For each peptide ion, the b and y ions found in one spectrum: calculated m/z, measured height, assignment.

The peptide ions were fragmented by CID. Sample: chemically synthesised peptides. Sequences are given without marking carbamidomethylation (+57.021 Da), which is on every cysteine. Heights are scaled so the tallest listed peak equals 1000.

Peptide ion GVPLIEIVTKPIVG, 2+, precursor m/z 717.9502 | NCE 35
367.234 = 20 "b4"
385.245 = 500 "y4"
480.318 = 110 "b5"
513.340 = 400 "y5"
525.832 = 60 "b10²⁺"
574.358 = 70 "b11²⁺"
591.379 = 30 "y11²⁺"
609.361 = 100 "b6"
614.387 = 260 "y6"
630.900 = 230 "b12²⁺"
639.905 = 290 "y12²⁺"
680.434 = 1000 "b13²⁺"
689.439 = 60 "y13²⁺"
722.445 = 50 "b7"
821.513 = 310 "b8"
826.540 = 60 "y8"
922.561 = 490 "b9"
955.582 = 80 "y9"
1050.656 = 970 "b10"
1068.666 = 10 "y10"
1260.793 = 250 "b12"

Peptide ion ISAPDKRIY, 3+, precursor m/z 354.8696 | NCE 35
201.123 = 50 "b2"
290.184 = 140 "y4²⁺"
396.224 = 90 "y6²⁺"
431.743 = 420 "y7²⁺"
475.259 = 1000 "y8²⁺"
484.240 = 30 "b5"

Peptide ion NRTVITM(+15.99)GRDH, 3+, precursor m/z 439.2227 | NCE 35
156.077 = 179 "y1"
242.617 = 36 "y4²⁺"
271.104 = 71 "y2"
292.679 = 36 "b5²⁺"
316.134 = 286 "y5²⁺"
343.203 = 322 "b6²⁺"
366.658 = 714 "y6²⁺"
372.199 = 179 "b3"
416.721 = 107 "b7²⁺"
423.200 = 143 "y7²⁺"
427.205 = 500 "y3"
471.267 = 964 "b4"
472.735 = 286 "y8²⁺"
484.226 = 679 "y4"
523.282 = 107 "b9²⁺"
580.796 = 821 "b10²⁺"
584.352 = 1000 "b5"
631.262 = 428 "y5"
685.399 = 179 "b6"
732.309 = 393 "y6"

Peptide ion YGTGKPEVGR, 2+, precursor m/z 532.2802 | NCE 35
175.119 = 10 "y1"
221.092 = 30 "b2"
232.140 = 20 "y2"
322.140 = 30 "b3"
331.209 = 120 "y3"
343.203 = 20 "y6²⁺"
371.714 = 30 "y7²⁺"
379.161 = 30 "b4"
422.238 = 120 "y8²⁺"
445.224 = 70 "b9²⁺"
450.749 = 150 "y9²⁺"
460.251 = 20 "y4"
507.256 = 80 "b5"
557.304 = 1000 "y5"
685.399 = 50 "y6"
733.352 = 70 "b7"
742.421 = 110 "y7"
832.420 = 20 "b8"
843.468 = 30 "y8"
889.441 = 10 "b9"